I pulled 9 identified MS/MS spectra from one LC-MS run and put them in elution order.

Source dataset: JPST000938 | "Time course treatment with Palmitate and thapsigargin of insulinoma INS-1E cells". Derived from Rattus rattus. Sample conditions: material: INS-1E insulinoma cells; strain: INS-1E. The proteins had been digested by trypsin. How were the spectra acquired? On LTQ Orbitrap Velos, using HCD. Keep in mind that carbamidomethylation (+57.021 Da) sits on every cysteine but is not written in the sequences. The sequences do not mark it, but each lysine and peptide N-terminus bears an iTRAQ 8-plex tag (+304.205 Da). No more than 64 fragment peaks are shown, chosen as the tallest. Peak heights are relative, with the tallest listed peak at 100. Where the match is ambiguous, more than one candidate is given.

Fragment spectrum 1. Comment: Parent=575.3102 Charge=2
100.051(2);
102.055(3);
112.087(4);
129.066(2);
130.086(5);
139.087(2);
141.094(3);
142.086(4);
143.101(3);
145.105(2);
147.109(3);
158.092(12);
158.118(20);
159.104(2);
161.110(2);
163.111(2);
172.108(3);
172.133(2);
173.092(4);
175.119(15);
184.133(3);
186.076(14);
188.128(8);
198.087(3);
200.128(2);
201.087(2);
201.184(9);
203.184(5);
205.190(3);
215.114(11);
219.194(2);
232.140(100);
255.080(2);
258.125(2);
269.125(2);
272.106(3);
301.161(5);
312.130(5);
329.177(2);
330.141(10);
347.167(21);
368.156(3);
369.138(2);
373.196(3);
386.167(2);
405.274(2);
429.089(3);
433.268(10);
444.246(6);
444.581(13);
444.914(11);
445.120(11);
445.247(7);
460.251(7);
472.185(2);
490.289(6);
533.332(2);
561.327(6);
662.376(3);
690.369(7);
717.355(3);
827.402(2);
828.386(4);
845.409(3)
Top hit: QGAEIDGR
Certainty: almost certain
Annotation: y2 = 232.140, y3 = 347.167, y1 = 175.119, y1-NH3 = 158.092, y2-NH3 = 215.114, b1 = 433.268, y3-NH3 = 330.141, y4 = 460.251, b4 = 690.369, b2 = 490.289, b3 = 561.327, Imm-R-NH3 = 112.087, int(AE-CO) = 173.092, y7 = 717.355, a4 = 662.376, Imm-E = 102.055, a3 = 533.332, int(AE) = 201.087, int(GA) = 129.066, a1 = 405.274

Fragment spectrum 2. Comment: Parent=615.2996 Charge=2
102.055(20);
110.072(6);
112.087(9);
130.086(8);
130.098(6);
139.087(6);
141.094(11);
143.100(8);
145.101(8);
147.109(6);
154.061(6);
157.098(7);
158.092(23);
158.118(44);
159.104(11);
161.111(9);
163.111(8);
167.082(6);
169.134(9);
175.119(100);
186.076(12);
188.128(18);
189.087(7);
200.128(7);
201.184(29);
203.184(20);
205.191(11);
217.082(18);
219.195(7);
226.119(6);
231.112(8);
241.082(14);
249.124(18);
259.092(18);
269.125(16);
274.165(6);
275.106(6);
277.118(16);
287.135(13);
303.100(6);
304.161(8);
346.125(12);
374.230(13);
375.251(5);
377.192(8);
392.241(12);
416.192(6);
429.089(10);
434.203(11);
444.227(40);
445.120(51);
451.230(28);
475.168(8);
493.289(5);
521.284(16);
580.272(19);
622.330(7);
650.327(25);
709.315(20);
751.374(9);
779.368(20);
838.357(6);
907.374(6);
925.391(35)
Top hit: SEEEFER
Certainty: almost certain
Annotation: y1 = 175.119, y3 = 451.230, b3 = 650.327, y1-NH3 = 158.092, y5 = 709.315, Imm-E = 102.055, b4 = 779.368, y4 = 580.272, b2 = 521.284, y2-NH3 = 287.135, b1 = 392.241, y3-NH3 = 434.203, Imm-R-NH3 = 112.087, a4 = 751.374, y2 = 304.161, a3 = 622.330, y6 = 838.357, a2 = 493.289

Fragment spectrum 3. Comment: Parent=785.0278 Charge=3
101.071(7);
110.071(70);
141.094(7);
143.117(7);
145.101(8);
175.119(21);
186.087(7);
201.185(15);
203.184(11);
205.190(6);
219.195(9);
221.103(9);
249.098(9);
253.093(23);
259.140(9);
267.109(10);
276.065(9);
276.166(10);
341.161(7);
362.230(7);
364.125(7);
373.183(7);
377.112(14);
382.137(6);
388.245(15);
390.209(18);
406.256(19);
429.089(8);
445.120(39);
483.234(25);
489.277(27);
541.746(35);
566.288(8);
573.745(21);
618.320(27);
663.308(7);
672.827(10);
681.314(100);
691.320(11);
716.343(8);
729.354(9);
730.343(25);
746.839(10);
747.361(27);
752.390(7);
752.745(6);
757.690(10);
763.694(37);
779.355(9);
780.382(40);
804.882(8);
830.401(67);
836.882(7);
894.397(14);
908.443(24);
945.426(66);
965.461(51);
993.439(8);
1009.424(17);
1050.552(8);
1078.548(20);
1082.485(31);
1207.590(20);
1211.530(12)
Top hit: TCDVQGLEHDM[Oxidation]EEVNTR
Certainty: almost certain
Annotation: b3 = 681.314, Imm-H = 110.071, y7-CH4SO = 830.401, y8-CH4SO = 945.426, b6 = 965.461, b4 = 780.382, parent-CH4SO 3+ = 763.694, y9-CH4SO 2+ = 541.746, y9-CH4SO = 1082.485, y4 = 489.277, y5 = 618.320, y6 = 747.361, b10 2+ = 730.343, b5 = 908.443, int(HD) = 253.093, y1 = 175.119, y9 2+ = 573.745, b7 = 1078.548, b8 = 1207.590, b1 = 406.256, y3 = 390.209, y8 = 1009.424, y7 = 894.397, y10-CH4SO = 1211.530, y2 = 276.166, int(EH) = 267.109, b9 2+ = 672.827, int(CD) = 276.065, parent-NH3 3+ = 779.355, int(EH-H2O) = 249.098, y2-NH3 = 259.140, y6-H2O = 729.354, b2 = 566.288, a7 = 1050.552, y14-CH4SO 2+ = 804.882, a4 = 752.390, int(EHD-H2O) = 364.125, b3-H2O = 663.308, y14 2+ = 836.882, y3-NH3 = 373.183, Imm-Q = 101.071, int(QG) = 186.087, int(EHD) = 382.137

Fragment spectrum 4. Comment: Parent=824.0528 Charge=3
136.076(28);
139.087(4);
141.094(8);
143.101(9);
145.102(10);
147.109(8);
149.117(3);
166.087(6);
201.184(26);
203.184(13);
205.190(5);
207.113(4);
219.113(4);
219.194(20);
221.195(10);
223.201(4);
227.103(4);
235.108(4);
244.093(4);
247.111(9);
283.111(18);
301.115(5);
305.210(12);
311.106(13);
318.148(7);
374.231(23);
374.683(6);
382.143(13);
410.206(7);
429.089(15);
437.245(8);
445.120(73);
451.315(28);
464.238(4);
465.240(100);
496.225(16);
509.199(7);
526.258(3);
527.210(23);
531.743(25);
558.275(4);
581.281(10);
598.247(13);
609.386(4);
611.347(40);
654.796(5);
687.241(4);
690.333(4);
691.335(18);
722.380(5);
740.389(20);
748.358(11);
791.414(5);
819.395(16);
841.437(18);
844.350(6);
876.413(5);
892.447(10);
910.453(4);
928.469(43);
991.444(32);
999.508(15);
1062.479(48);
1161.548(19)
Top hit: CPEGAGDAVM[Oxidation]YASTECK
Certainty: almost certain
Annotation: b1 = 465.240, b8 = 1062.479, y5 = 928.469, y2 = 611.347, b7 = 991.444, Imm-Y = 136.076, y1 = 451.315, int(PEGAGD) = 527.210, y3 = 740.389, b9 = 1161.548, b3 = 691.335, int(M[Oxidation]Y-CO) = 283.111, y4 = 841.437, b5 = 819.395, y6 = 999.508, int(M[Oxidation]Y) = 311.106, int(M[Oxidation]YA) = 382.143, cleaved tag = 305.210, b4 = 748.358, int(VM[Oxidation]) = 247.111, a1 = 437.245, int(AVM[Oxidation]) = 318.148, y3-H2O = 722.380, b6 = 876.413, int(GAGD) = 301.115, int(AGD) = 244.093, y5-H2O = 910.453, int(VM[Oxidation]-CO) = 219.113, int(YA-CO) = 207.113, int(PE) = 227.103, int(YA) = 235.108

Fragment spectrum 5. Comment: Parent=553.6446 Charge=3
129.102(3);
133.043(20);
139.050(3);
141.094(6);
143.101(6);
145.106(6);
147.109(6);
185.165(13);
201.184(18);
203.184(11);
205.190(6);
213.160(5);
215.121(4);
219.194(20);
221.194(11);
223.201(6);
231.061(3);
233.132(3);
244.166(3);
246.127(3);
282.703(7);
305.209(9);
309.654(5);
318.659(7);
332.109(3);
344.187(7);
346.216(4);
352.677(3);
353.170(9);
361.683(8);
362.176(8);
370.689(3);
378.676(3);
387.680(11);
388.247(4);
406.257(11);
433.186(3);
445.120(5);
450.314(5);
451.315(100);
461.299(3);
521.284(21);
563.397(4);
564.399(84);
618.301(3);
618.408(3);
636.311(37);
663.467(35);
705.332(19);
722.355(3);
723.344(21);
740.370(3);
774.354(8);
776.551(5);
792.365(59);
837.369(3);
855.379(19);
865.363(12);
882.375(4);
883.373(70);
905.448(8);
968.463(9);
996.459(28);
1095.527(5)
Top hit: TDDSCIVLK
Certainty: almost certain
Annotation: y1 = 451.315, y2 = 564.399, b5 = 883.373, b3 = 636.311, y3 = 663.467, b6 = 996.459, b4 = 723.344, b2 = 521.284, Imm-C(cam) = 133.043, a5 = 855.379, b4-H2O = 705.332, int(IV-CO) = 185.165, b5-H2O = 865.363, b1 = 406.257, cleaved tag = 305.209, a6 = 968.463, y2 2+ = 282.703, b7 = 1095.527, y4 = 776.551, int(IV) = 213.160, int(DD) = 231.061, b3-H2O = 618.301

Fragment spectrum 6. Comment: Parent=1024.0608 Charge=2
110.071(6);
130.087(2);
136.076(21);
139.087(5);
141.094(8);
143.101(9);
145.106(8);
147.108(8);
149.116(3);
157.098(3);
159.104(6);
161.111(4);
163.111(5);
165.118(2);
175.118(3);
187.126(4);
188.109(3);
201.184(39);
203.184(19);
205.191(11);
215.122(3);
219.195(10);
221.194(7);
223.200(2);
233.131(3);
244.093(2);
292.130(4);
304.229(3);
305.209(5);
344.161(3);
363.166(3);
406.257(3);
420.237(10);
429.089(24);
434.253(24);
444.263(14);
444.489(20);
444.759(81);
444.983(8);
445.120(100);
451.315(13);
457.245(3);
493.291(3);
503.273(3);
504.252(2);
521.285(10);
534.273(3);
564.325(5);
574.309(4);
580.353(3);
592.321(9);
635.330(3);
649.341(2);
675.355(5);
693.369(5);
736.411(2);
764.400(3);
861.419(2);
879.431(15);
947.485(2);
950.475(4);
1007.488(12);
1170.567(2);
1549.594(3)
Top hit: ESATADAGYAILEK
Certainty: almost certain
Annotation: b1 = 434.253, Imm-Y = 136.076, b6 = 879.431, y1 = 451.315, b8 = 1007.488, b2 = 521.285, b3 = 592.321, b4 = 693.369, a3 = 564.325, b4-H2O = 675.355, cleaved tag = 305.209, b3-H2O = 574.309, b7 = 950.475, int(AGY) = 292.130, b2-H2O = 503.273, a1 = 406.257, b5 = 764.400, y2 = 580.353, a2 = 493.291, int(AGYA) = 363.166, int(DAG) = 244.093, b6-H2O = 861.419, a5 = 736.411

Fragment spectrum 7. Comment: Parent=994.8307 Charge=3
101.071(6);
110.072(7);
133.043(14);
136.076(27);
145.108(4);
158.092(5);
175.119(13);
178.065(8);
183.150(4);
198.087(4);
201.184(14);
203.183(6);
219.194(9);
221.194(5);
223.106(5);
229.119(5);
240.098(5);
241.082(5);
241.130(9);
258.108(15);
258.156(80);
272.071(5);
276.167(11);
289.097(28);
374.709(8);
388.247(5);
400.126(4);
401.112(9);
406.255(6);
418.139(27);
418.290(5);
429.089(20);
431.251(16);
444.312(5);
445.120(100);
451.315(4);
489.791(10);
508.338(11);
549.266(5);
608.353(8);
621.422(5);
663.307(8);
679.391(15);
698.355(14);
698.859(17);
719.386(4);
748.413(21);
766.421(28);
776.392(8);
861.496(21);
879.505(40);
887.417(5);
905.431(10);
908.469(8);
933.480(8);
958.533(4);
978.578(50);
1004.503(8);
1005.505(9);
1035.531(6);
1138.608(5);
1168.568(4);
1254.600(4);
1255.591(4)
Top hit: TTTASLVCQELGYSYVELNASDTR
Certainty: almost certain
Annotation: y2-H2O = 258.156, b7 = 978.578, b6 = 879.505, int(CQ) = 289.097, b5 = 766.421, Imm-Y = 136.076, int(CQE) = 418.139, b6-H2O = 861.496, b5-H2O = 748.413, int(QE) = 258.108, b4 = 679.391, Imm-C(cam) = 133.043, y1 = 175.119, y2 = 276.167, y8 = 905.431, y9 M+1 = 1005.505, y7 = 776.392, y6 = 663.307, y9 = 1004.503, b3 = 608.353, b1 = 406.255, Imm-Q = 101.071, int(QE-H2O) = 240.098, b8 = 1138.608, y8-H2O = 887.417, y1-NH3 = 158.092, y5 = 549.266, int(VE) = 229.119, int(CQE-H2O) = 400.126, y11 M+1 = 1255.591, y11 = 1254.600

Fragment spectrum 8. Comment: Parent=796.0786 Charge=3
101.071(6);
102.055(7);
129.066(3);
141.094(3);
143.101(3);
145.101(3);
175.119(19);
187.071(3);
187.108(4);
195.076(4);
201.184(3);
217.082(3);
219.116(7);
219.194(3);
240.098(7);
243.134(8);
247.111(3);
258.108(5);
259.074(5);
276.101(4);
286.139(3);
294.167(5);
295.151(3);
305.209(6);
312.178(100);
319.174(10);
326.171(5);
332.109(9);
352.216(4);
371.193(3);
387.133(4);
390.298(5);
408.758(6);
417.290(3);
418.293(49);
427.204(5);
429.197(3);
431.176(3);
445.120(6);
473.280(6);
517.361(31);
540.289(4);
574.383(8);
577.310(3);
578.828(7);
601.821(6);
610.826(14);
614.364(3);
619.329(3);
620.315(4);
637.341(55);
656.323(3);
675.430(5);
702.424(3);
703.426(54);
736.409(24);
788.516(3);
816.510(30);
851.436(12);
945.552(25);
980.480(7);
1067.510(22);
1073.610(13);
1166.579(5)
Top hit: IVGELEQM[Oxidation]VSEDVPLDHR
Certainty: almost certain
Annotation: y2 = 312.178, y5 = 637.341, b4 = 703.426, b1 = 418.293, b2 = 517.361, b5 = 816.510, b6 = 945.552, y6 = 736.409, y9 = 1067.510, y1 = 175.119, b7 = 1073.610, y7 = 851.436, y5 2+ = 319.174, int(SED) = 332.109, b3 = 574.383, int(EL) = 243.134, y8 = 980.480, Imm-E = 102.055, int(M[Oxidation]V-CO) = 219.116, int(EQ-H2O) = 240.098, cleaved tag = 305.209, Imm-Q = 101.071, a1 = 390.298, y2-H2O = 294.167, y3 = 427.204, y10 = 1166.579, int(EQ) = 258.108, int(PLD) = 326.171, a4 = 675.430, int(QM[Oxidation]) = 276.101, y5-NH3 = 620.315, y4 = 540.289, int(VS) = 187.108, int(LEQ) = 371.193, int(SE) = 217.082, int(M[Oxidation]V) = 247.111, y5-H2O = 619.329, int(VSED) = 431.176, a5 = 788.516, int(GE) = 187.071, int(GELE) = 429.197, y2-NH3 = 295.151, int(VGE) = 286.139

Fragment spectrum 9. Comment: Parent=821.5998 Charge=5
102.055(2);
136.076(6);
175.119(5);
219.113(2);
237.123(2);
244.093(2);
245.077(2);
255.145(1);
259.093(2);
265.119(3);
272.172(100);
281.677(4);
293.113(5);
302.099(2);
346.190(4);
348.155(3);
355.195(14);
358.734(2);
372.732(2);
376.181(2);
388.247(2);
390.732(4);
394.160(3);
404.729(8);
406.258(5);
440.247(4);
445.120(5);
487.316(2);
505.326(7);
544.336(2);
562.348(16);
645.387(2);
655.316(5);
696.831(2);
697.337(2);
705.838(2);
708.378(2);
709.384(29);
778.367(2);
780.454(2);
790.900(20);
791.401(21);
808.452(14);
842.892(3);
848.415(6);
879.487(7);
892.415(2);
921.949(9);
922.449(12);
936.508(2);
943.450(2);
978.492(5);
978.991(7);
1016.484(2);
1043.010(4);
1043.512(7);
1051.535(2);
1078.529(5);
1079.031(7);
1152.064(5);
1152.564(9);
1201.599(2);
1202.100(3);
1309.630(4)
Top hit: TVGM[Oxidation]VAGDEETYEVFAELFDPVIQERHNGYDPR
Certainty: almost certain
Annotation: y2 = 272.172, b4 = 709.384, y13 2+ M+1 = 791.401, y13 2+ = 790.900, b3 = 562.348, b5 = 808.452, y15 2+ M+1 = 922.449, y15 2+ = 921.949, y19 2+ M+1 = 1152.564, y18 2+ M+1 = 1079.031, y17 2+ M+1 = 1043.512, b6 = 879.487, y16 2+ M+1 = 978.991, b2 = 505.326, Imm-Y = 136.076, y14 2+ = 848.415, b1 = 406.258, y1 = 175.119, y18 2+ = 1078.529, y16 2+ = 978.492, int(YE) = 293.113, y19 2+ = 1152.064, b10 = 1309.630, y17 2+ = 1043.010, int(ETY) = 394.160, y20 2+ M+1 = 1202.100, int(FAE) = 348.155, int(TY) = 265.119, int(TY-CO) = 237.123, b8 = 1051.535, int(FA) = 219.113, int(EE) = 259.093, int(AGD) = 244.093, b4-CH4SO = 645.387, b2-H2O = 487.316, b7 = 936.508, b3-H2O = 544.336, int(DE) = 245.077, Imm-E = 102.055, y20 2+ = 1201.599, a5 = 780.454, int(GDE) = 302.099, int(EVF) = 376.181, y2-NH3 = 255.145